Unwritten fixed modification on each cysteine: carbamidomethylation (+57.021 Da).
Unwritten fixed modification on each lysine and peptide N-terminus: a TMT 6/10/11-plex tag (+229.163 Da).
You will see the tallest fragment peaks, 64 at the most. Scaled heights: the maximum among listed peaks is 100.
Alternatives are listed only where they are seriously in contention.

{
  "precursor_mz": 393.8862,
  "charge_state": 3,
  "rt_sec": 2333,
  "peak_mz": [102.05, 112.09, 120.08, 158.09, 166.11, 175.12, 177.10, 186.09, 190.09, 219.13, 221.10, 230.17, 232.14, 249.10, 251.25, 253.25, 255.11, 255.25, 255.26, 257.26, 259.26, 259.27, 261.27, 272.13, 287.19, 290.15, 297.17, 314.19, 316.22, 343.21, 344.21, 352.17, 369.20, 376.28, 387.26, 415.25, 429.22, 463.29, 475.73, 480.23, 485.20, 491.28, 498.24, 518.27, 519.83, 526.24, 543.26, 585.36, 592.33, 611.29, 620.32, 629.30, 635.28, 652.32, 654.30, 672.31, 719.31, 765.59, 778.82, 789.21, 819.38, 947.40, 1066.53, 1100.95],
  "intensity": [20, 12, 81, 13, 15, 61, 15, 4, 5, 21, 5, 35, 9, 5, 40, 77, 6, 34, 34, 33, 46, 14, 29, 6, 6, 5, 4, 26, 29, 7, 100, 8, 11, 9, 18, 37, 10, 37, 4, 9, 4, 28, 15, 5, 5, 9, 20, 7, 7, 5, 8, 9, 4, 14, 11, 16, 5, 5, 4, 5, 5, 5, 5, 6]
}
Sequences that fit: {"NALGPEHGR": "very strong, 99%"}
Modified residues: only the fixed ones
Share of listed intensity explained: 35%
Protein: Pyruvate dehydrogenase phosphatase (MGAL_10B003545, A0A8B6H0C4)
Species: Mytilus galloprovincialis
Interpreted peaks: [(344.21, "b1"), (175.12, "y1"), (415.25, "b2"), (230.17, "tag ion"), (316.22, "a1"), (102.05, "immonium E"), (387.26, "a2"), (498.24, "y4"), (652.32, "y6"), (158.09, "y1-NH3"), (112.09, "immonium R-NH3"), (369.20, "y3"), (232.14, "y2"), (480.23, "y4-H2O"), (352.17, "y3-NH3"), (585.36, "b4")]

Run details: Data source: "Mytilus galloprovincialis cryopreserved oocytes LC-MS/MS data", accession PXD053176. The origin of the sample is Mytilus galloprovincialis. Sample conditions: material: oocytes; multiplexed conditions: seawater control, DMSO 1.5 M, ethylene glycol 1.5 M, each cryoprotectant with flash freezing or monitored slow freezing; fraction: 2. Proteolysis: trypsin. The experiment used LTQ Orbitrap Elite as its mass spectrometer.